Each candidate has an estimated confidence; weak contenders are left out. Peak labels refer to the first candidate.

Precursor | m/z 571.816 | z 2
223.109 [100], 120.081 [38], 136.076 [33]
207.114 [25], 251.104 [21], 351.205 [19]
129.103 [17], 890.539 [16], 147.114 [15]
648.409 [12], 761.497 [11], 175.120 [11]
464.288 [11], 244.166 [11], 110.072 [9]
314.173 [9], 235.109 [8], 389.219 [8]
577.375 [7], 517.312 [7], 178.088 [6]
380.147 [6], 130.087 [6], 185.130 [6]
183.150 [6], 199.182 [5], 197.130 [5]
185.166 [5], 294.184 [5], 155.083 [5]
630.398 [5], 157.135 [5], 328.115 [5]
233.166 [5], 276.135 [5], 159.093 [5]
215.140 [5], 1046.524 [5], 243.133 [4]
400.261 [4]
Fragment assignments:
147.114  y1 +K
244.166  y2 +P
235.109  b2 +SF
129.103  y1-H2O
130.087  y1-NH3
389.219  y3-H2O
207.114  a2
120.081  immonium F
136.076  immonium Y
Interpretation: SFLFQLYPK (90%)
PTMs: none | Chemical formula: C58H83N11O13 | Matched intensity: 33% | Bonds covered: 3 of 8 | Measured neutral mass: 1141.617 Da

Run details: Cleavage enzyme: trypsin. Ions fragmented via HCD.